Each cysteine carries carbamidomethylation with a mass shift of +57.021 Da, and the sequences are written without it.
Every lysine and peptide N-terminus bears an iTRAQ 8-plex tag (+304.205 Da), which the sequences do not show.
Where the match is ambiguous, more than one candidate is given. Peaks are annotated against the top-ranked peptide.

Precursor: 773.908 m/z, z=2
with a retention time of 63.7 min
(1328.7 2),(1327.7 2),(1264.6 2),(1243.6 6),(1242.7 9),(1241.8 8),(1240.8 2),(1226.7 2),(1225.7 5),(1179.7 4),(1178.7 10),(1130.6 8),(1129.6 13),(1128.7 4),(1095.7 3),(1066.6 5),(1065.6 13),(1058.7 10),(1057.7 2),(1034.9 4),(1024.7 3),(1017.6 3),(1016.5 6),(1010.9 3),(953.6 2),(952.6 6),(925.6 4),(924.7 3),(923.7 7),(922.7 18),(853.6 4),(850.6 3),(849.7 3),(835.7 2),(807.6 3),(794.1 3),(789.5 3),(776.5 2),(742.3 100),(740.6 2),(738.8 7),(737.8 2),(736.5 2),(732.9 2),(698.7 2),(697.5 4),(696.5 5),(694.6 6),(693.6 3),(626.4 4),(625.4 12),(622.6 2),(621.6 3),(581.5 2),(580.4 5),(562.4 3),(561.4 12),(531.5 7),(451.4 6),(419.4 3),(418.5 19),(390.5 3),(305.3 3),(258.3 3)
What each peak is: 451.4 = y3 +EM[+15.9949]R, 625.4 = y5 +SS, 853.6 = y7 +LD, 1016.5 = y8 +Y, 1129.6 = y9 +L, 418.5 = b1 +I, 531.5 = b2 +L, 694.6 = b3 +Y, 807.6 = b4 +L, 922.7 = b5 +D, 1225.7 = b8 +SSE, 789.5 = b4-H2O, 390.5 = a1, 419.4 = b1 isotope, 626.4 = y5 isotope, 923.7 = b5 isotope, 1017.6 = y8 isotope, 1130.6 = y9 isotope, 1226.7 = b8 isotope
Interpretation: ILYLDSSEM[+15.9949]R
Assignment confidence: secure, 99%
Molecular formula: C60[13C]7H111N16[15N]O22S | Explained intensity: 32% | Backbone bonds with an ion: 7 of 9 | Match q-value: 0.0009 | Precursor neutral mass: 1545.801 Da | Order taken from the database: M9-R10

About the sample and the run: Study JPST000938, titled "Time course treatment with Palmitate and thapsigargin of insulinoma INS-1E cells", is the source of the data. This one is from Rattus rattus. Protein cleavage by trypsin. The instrument was LTQ Orbitrap Velos, and the fragmentation method was CID. Fragment tolerance: 0.5 m/z.